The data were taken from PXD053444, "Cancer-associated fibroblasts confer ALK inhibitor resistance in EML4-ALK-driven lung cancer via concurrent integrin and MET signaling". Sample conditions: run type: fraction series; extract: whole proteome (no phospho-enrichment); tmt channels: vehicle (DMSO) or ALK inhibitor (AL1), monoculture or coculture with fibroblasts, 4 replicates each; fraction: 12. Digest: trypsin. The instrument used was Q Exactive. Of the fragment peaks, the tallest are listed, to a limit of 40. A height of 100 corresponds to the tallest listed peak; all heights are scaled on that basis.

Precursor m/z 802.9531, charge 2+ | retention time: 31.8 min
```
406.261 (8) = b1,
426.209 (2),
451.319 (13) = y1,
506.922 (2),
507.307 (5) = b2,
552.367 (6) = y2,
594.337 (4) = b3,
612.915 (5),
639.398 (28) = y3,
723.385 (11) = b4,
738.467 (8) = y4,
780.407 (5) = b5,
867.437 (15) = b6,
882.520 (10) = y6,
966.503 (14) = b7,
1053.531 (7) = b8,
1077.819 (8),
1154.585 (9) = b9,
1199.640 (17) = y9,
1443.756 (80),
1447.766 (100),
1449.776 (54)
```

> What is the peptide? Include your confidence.
1. [TMTpro]-TTSEGSVSTK[TMTpro] - 99%